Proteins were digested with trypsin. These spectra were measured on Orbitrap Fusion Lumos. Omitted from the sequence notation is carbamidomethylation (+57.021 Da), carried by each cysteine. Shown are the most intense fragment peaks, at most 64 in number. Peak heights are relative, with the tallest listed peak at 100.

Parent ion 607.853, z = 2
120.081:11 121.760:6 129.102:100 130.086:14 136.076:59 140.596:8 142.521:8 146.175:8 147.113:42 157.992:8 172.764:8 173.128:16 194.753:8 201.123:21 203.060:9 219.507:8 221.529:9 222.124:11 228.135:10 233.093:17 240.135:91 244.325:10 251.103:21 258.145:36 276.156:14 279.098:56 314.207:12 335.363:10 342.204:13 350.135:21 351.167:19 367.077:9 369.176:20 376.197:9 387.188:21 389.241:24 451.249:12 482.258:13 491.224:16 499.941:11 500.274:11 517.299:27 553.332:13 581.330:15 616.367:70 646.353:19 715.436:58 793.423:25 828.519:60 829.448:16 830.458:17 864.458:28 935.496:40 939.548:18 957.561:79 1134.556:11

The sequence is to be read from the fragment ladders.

The 2+ precursor ion, m/z 607.853, has neutral mass 1213.691 Da.

Reading the y ions from the C-terminus, with water plus a proton (19.018) as the start:
y1 147.113: +128.095 = K
y2 276.156: +129.043 = E
y3 389.241: +113.085 = L/I
y4 517.299: +128.058 = Q
y5 616.367: +99.068 = V
y6 715.436: +99.069 = V
y7 828.519: +113.083 = L/I
y8 957.561: +129.042 = E
Interval from the last y ion to the full peptide (MH+): 257.14 = a mass that would fit E + K, or R + T

Series: b; read from: N-terminus; start: a proton (1.007):
b2 258.145: +257.138 = a mass that would fit E + K, or R + T
b3 387.188: +129.043 = E
b4 500.274: +113.086 = L/I
b ion 939.548: +439.274 = residues left unassigned
Beyond the last b ion, up to the whole peptide (MH+, less water): 257.14 = a mass that would fit E + K, or R + T

Together the steps give {257.138}ELVVQLEK, with each open stretch written as its mass. I and L are not distinguished.

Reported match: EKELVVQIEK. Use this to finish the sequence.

- EK: calculated 257.138, observed 257.138
The whole peptide comes to 1213.692 Da, against 1213.691 measured.

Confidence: secure, 99%
Peak annotations: 129.102 = y1-H2O | 240.135 = b2-H2O | 957.561 = y8 | 616.367 = y5 | 828.519 = y7 | 715.436 = y6 | 147.113 = y1 | 258.145 = b2 | 517.299 = y4 | 389.241 = y3 | 387.188 = b3 | 369.176 = b3-H2O | 939.548 = b8 | 581.330 = b5-H2O | 130.086 = y1-NH3 | 276.156 = y2 | 482.258 = b4-H2O | 342.204 = internal ELV | 500.274 = b4 | 228.135 = internal VQ
Likely interfering peptide: YDAAFNSQAVK/2 at m/z 607.30, with 279.098 = b2 | 350.135 = b3 | 646.353 = y6 | 793.423 = y7 | 864.458 = y8 | 935.496 = y9